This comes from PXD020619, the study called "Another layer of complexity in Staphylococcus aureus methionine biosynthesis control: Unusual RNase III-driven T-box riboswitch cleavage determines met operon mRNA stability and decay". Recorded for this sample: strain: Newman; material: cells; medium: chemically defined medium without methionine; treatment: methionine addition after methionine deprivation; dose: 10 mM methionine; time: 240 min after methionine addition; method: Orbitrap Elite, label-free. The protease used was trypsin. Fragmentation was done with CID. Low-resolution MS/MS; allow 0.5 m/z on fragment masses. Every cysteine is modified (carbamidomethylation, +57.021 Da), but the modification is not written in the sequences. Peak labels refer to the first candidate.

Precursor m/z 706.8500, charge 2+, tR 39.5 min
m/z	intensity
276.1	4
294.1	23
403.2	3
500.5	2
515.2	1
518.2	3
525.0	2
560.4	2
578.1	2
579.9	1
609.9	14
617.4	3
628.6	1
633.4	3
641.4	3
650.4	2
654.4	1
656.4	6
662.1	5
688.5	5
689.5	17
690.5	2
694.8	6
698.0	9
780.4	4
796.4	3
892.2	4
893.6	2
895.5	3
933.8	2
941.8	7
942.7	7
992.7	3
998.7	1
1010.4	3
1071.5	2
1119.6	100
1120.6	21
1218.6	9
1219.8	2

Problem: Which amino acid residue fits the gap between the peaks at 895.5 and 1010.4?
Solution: Taking the difference yields 114.9, in agreement with aspartate (D), residue mass 115.0.

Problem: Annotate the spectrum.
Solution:
- 403.2: y3
- 518.2: y4
- 617.4: y5
- 780.4: y6
- 893.6: y7
- 1119.6: y9
- 560.4: y9^2
- 1218.6: y10
- 609.9: y10^2
- 294.1: b3
- 633.4: b6
- 796.4: b7
- 895.5: b8
- 1010.4: b9
- 276.1: b3-H2O
- 698.0: p-H2O^2
- 1120.6: y9 M+1
- 1219.8: y10 M+1

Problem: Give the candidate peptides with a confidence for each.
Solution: GHVPELYVDNNR
Match confidence: 0.99
Competing matches: none

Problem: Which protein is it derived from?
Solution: Primosomal protein DnaI (dnaI, A0A0H3K8Y4), residues 78 to 89.

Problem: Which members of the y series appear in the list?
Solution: y3, y4, y5, y6, y7, y9 and y10.

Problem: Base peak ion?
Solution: The annotation at m/z 1119.6 is y9, which stands for the last 9 residues (PELYVDNNR), charge 1+.

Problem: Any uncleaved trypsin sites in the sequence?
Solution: No site was missed.